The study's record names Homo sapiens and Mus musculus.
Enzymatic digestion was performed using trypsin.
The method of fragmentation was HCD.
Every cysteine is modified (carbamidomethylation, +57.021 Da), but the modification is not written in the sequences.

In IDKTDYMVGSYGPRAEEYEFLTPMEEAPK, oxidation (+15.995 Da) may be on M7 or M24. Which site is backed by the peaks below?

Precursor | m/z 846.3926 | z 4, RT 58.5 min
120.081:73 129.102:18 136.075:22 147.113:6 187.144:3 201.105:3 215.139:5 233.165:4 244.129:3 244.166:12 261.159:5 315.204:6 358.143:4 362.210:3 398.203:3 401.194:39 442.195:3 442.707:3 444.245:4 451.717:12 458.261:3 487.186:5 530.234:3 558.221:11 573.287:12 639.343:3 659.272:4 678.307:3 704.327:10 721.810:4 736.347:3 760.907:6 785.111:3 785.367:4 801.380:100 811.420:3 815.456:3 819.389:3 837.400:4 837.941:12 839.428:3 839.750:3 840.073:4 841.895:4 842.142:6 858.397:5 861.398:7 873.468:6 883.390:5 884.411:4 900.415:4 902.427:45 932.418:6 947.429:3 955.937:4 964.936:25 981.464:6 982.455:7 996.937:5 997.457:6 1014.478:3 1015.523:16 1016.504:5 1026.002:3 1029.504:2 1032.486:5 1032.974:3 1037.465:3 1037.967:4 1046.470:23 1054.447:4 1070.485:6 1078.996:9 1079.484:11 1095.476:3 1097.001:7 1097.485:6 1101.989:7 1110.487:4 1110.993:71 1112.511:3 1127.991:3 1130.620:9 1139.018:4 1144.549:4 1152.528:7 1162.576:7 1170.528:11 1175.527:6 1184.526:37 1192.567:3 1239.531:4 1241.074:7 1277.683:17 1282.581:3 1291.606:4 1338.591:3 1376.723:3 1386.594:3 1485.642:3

The site that agrees with y7 at 801.380, y8 at 902.427 and b19^2+ at 1110.993 is M7 and not M24. IDKTDYM[+15.9949]VGSYGPRAEEYEFLTPMEEAPK, with M7 as the site.

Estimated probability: 99%
Peak annotations:
mz,ion
147.113,y1
244.166,y2
315.204,y3
444.245,y4
704.327,y6
801.380,y7
401.194,y7^2+
902.427,y8
451.717,y8^2+
1162.576,y10
458.261,b4
573.287,b5
736.347,b6
883.390,b7
442.195,b7^2+
982.455,b8
900.415,b16^2+
964.936,b17^2+
1046.470,b18^2+
1110.993,b19^2+
1184.526,b20^2+
1241.074,b21^2+
861.398,b22^3+
1079.484,b28^3+
129.102,y1-H2O
884.411,y8-H2O
442.707,y8-H2O^2+
819.389,b7-CH4SO
955.937,b17-H2O^2+
1037.465,b18-H2O^2+
1101.989,b19-H2O^2+
1175.527,b20-H2O^2+
1282.581,b22-H2O^2+
841.895,prec-H2O^4+
842.142,prec-NH3^4+
187.144,internal LT-CO
215.139,internal LT
233.165,internal FL-CO
244.129,internal DK
261.159,internal FL
358.143,internal PME
362.210,internal FLT
487.186,internal PMEE
558.221,internal PMEEA
120.081,imm F
136.075,imm Y
1037.967,b18-H2O^2+ isotope